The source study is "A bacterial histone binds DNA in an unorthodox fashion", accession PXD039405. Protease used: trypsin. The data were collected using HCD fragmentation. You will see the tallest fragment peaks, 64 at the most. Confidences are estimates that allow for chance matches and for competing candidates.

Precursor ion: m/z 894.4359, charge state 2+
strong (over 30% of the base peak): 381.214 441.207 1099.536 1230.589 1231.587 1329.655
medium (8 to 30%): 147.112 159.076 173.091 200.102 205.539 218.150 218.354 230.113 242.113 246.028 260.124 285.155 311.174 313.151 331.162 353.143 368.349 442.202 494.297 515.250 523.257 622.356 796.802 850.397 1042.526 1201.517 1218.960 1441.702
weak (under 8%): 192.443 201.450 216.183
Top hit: TGTAQVMGFSADQIYAK (0.99)
Molecular formula: C78H122N20O26S; Calculated mass: 1786.8560 Da; Error: +0.7 ppm; Explained intensity: 75%; Cleavages seen: 12 of 16; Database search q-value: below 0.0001
Assigned peaks: 147.11: y1, 159.08: b2, 173.09: internal-TA, 200.10: internal-AQ, 218.15: y2, 230.11: internal-GTA, 242.11: b3-H2O, 260.12: b3, 313.15: b4-H2O, 331.16: b4, 381.21: y3, 441.21: b5-H2O, 494.30: y4, 622.36: y5, 1042.53: y9, 1099.54: y10, 1230.59: y11, 1231.59: y11 isotope, 1329.66: y12